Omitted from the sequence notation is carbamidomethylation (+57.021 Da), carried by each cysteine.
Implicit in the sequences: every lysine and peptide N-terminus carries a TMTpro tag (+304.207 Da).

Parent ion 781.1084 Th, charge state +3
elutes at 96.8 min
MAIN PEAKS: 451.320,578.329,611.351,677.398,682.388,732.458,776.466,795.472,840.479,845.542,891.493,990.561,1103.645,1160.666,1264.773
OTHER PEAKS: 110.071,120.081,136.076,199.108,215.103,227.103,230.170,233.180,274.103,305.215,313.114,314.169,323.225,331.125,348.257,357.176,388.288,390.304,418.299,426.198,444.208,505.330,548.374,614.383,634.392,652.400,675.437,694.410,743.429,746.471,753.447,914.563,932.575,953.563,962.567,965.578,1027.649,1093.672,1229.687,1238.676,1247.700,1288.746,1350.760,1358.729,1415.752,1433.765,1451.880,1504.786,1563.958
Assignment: LCVVDVIGSEGLLACK (confidence 99%)
Modifications: only the fixed ones
Elemental formula: C90[13C]14H179N21[15N]4O30S2
Calculated monoisotopic mass: 2340.3042 Da
Mass error: -0.4 ppm
Bond coverage: 15 of 15
Order not fixed by the main ion series: none
What each peak is: 215.10 = int(VD) | 274.10 = int(GSE) | 305.22 = cleaved tag | 314.17 = int(VVD) | 331.13 = int(GSEG) | 390.30 = a1 | 418.30 = b1 | 451.32 = y1 | 578.33 = b2 | 611.35 = y2 | 677.40 = b3 | 682.39 = y3 | 776.47 = b4 | 795.47 = y4 | 891.49 = b5 | 962.57 = a6 | 965.58 = y6 | 990.56 = b6 | 1103.65 = b7 | 1160.67 = b8 | 1229.69 = b9-H2O | 1238.68 = y9 | 1247.70 = b9 | 1358.73 = b10-H2O | 1415.75 = b11-H2O | 1433.77 = b11
Probable co-eluting peptide: VTQVLSLGADVLPEYK [z=3] - 505.33 = b2 | 614.38 = y2 | 732.46 = b4 | 743.43 = y3 | 840.48 = y4 | 845.54 = b5 | 932.58 = b6 | 953.56 = y5 | 1288.75 = b10

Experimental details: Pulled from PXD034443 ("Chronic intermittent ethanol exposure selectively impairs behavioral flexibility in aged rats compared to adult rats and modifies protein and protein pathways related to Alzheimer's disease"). The sample comes from Rattus norvegicus. Conditions of this sample: material: hippocampus; time: young adult (8 weeks old at start); tmt mix: ethanol gavage and water gavage rats; fraction: 11. Protein digestion was performed with trypsin. Which instrument? Q Exactive HF.